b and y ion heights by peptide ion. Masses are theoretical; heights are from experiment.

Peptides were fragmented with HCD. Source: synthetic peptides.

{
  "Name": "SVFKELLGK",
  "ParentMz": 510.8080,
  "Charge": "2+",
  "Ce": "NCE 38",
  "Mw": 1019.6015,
  "mz_array": [147.11,187.11,204.13,317.22,334.18,344.22,417.76,430.30,467.29,559.34,591.31,687.44,704.40,817.48,834.51],
  "intensity_array": [37,70,100,56,7,15,33,44,7,78,26,63,15,4,74],
  "label": ["y1","b2","y2","y3","b3","y6 2+","y7 2+","y4","y8 2+","y5","b5","y6","b6","b7","y7"]
}

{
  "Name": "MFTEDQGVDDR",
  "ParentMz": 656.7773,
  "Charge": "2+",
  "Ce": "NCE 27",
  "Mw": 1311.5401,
  "mz_array": [175.12,279.12,290.15,380.16,405.17,467.20,504.24,509.21,517.72,561.26,591.26,624.23,689.32,752.29,804.35,908.38,933.39,1023.41,1034.44,1181.51],
  "intensity_array": [8,41,23,15,16,2,4,7,15,33,11,4,23,2,44,1,34,1,100,15],
  "label": ["y1","b2","y2","b3","y3","y8 2+","y4","b4","y9 2+","y5","y10 2+","b5","y6","b6","y7","b8","y8","b9","y9","y10"]
}

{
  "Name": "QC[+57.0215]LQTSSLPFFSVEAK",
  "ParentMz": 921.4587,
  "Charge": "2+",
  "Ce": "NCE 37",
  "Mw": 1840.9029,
  "mz_array": [147.11,218.15,289.10,347.19,402.18,446.26,530.24,533.29,680.36,805.35,827.43,924.48,1037.57,1124.60,1211.63,1312.68,1440.74],
  "intensity_array": [15,35,57,22,42,20,4,42,31,1,6,100,11,9,16,14,1],
  "label": ["y1","y2","b2","y3","b3","y4","b4","y5","y6","b7","y7","y8","y9","y10","y11","y12","y13"]
}